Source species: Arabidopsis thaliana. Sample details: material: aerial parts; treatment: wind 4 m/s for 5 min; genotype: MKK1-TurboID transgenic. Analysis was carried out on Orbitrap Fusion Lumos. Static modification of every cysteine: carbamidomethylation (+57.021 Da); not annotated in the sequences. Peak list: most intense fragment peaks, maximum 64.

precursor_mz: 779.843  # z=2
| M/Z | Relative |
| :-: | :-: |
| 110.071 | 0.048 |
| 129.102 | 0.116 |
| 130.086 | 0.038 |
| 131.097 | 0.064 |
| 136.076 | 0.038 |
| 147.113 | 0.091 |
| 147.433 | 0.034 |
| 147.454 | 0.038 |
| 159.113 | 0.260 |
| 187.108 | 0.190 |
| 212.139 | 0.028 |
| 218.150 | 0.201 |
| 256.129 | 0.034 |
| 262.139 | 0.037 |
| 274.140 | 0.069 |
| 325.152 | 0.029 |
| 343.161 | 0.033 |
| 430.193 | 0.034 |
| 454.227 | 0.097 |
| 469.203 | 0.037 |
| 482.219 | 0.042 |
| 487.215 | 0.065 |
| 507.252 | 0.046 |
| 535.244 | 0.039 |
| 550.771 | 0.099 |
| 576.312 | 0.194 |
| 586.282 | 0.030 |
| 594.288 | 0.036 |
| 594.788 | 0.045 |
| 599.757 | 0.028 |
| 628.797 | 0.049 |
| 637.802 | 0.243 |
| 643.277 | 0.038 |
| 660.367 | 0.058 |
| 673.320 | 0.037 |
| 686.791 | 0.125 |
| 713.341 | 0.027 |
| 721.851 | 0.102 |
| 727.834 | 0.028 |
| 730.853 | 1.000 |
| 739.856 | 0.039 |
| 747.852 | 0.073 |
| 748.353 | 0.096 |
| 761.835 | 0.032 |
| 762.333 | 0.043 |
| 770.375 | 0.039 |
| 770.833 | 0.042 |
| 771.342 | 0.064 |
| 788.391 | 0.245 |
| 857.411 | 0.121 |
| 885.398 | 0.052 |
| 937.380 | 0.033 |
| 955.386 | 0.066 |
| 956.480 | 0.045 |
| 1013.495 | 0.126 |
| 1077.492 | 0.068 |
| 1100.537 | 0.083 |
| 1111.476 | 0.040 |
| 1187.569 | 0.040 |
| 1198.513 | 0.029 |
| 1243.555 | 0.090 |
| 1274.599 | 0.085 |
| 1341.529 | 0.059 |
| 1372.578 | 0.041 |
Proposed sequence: SVSSSGVS(ph)PDSRDAK
Chance of being right: 99%
Cleavages seen: 9 of 14 | Protein: Protein SOSEKI 3 (SOK3, Q8GYT8) | Residues: 186-200 | Taxon: Arabidopsis thaliana | Order not fixed by the main ion series: S1-V2, G6-V7, P9-D10, S11-D13
Assignments:
ion	m/z
y1	147.113
y2	218.150
y5	576.312
y7	788.391
y8	955.386
y10	1111.476
y11	1198.513
y11^2+	599.757
y12^2+	643.277
y13	1372.578
y13^2+	686.791
b2	187.108
b3	274.140
b13	1341.529
y1-H2O	129.102
y1-NH3	130.086
y8-H3PO4	857.411
y8-H2O	937.380
y9-H3PO4	956.480
y10-H3PO4	1013.495
y10-H3PO4^2+	507.252
y11-H3PO4	1100.537
y11-H3PO4^2+	550.771
y12-H3PO4	1187.569
y12-H3PO4^2+	594.288
y13-H3PO4	1274.599
y13-H3PO4^2+	637.802
b3-H2O	256.129
b4-H2O	343.161
b5-H2O	430.193
b6-H2O	487.215
b7-H2O	586.282
b8-H3PO4	673.320
b9-H3PO4	770.375
b10-H3PO4	885.398
b13-H3PO4	1243.555
a2	159.113
prec-H3PO4^2+	730.853
prec-H2O^2+	770.833
y12-H3PO4^2+ isotope	594.788
prec-H2O^2+ isotope	771.342